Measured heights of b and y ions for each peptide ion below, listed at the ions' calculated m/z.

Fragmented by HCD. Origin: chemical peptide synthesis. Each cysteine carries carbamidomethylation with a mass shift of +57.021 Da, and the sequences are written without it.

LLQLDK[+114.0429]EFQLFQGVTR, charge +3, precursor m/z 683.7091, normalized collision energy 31
<peaks>
175.119=10 y1
227.175=36 b2
276.167=15 y2
280.661=2 y5++
354.195=7 y6++
355.234=35 b3
375.235=6 y3
410.737=2 y7++
432.257=66 y4
468.318=5 b4
474.767=1 y8++
548.301=1 y9++
551.301=3 b8++
560.315=74 y5
583.345=4 b5
615.330=6 b9++
671.872=2 b10++
707.383=100 y6
733.891=12 y11++
791.405=16 y12++
820.468=63 y7
825.483=3 b6
847.947=18 y13++
911.976=11 y14++
948.526=24 y8
954.525=7 b7
968.518=5 y15++
1095.595=19 y9
1101.594=4 b8
1224.637=10 y10
1229.652=5 b9
1342.737=1 b10
1466.775=1 y11
1581.802=1 y12
</peaks>

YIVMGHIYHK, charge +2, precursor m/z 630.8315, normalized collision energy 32
<peaks>
147.113=12 y1
277.155=100 b2
284.172=16 y2
349.193=2 y5++
376.223=25 b3
377.703=6 y6++
443.224=16 y7++
447.235=26 y3
492.758=49 y8++
507.264=1 b4
549.300=13 y9++
557.779=3 b9++
560.319=12 y4
697.378=13 y5
701.344=24 b6
754.399=49 y6
814.428=8 b7
885.440=64 y7
977.491=9 b8
984.508=98 y8
1097.592=4 y9
1114.550=4 b9
</peaks>

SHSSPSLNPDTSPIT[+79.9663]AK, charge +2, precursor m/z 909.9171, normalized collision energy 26
<peaks>
147.113=11 y1
218.150=30 y2
225.098=100 b2
312.130=43 b3
399.164=57 y3
609.301=38 y5
696.333=34 y6
710.839=12 y13++
797.380=31 y7
810.374=82 b8
1009.460=67 y9
1022.454=27 b10
1123.501=45 y10
1210.533=32 b12
1420.670=68 y13
1507.704=14 y14
1594.736=25 y15
</peaks>

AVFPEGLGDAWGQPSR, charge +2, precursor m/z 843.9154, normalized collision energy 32
<peaks>
171.113=50 b2
175.119=25 y1
262.151=4 y2
318.181=11 b3
359.204=75 y3
487.262=7 y4
544.284=51 y5
601.298=6 b6
685.328=88 y13++
714.382=3 b7
730.363=40 y6
758.863=31 y14++
801.400=76 y7
916.427=22 y8
973.449=100 y9
1086.533=20 y10
1143.547=81 b11
1272.597=33 y12
1369.650=95 y13
1516.718=8 y14
</peaks>

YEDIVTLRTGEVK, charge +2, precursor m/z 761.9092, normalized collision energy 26
<peaks>
147.113=33 y1
246.181=58 y2
293.113=42 b2
408.140=100 b3
521.224=33 b4
533.293=17 y5
558.343=50 y10++
615.856=50 y11++
620.293=8 b5
680.378=25 y12++
689.394=25 y6
802.478=25 y7
903.526=75 y8
1002.594=75 y9
1115.678=17 y10
1230.705=33 y11
1277.637=42 b11
1376.706=25 b12
</peaks>

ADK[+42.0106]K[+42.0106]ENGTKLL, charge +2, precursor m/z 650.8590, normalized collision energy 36
<peaks>
132.102=6 y1
187.071=11 b2
245.186=40 y2
357.177=100 b3
373.281=30 y3
414.198=11 b7++
527.282=30 b4
531.350=10 y5
645.393=11 y6
656.325=20 b5
774.436=29 y7
827.389=7 b7
928.437=11 b8
944.541=42 y8
</peaks>